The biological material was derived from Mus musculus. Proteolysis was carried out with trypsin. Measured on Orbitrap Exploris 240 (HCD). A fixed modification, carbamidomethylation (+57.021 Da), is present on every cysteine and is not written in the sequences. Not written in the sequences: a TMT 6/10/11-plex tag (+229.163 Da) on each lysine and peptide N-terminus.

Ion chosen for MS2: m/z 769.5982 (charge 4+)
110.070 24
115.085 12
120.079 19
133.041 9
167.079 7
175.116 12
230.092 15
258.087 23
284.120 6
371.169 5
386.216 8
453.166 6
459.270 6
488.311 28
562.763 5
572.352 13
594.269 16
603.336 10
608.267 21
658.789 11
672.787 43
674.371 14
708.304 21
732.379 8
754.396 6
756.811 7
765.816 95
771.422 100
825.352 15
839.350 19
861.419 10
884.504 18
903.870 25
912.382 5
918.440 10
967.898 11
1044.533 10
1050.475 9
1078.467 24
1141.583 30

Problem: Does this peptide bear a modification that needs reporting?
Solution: No, none.

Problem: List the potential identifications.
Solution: TAGLCEGCHEADFEQPCLPADSLLR
Estimated confidence: almost certain
Lower-ranked matches: none close

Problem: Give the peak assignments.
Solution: 110.070 = imm. H, 120.079 = imm. F, 133.041 = imm. C(cam), 175.116 = y1, 230.092 = internal PC-CO, 258.087 = internal PC, 284.120 = internal PAD, 371.169 = internal PCL, 386.216 = y7++, 453.166 = internal HEAD, 459.270 = b3, 488.311 = y4, 572.352 = b4, 603.336 = y5, 608.267 = b9++, 672.787 = b10++, 674.371 = y6, 708.304 = b11++, 732.379 = b5, 754.396 = y7-NH3, 756.811 = b12-H2O++, 765.816 = b12++, 771.422 = y7, 839.350 = b13++, 861.419 = b6, 884.504 = y8, 903.870 = b14++, 918.440 = b7, 967.898 = b15++, 1044.533 = y9, 1050.475 = a8, 1078.467 = b8, 1141.583 = y10

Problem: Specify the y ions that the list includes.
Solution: y1, y4, y5, y6, y7, y8, y9 and y10.

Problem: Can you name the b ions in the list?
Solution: b3, b4, b5, b6, b7, b8, b9, b10, b11, b12, b13, b14 and b15.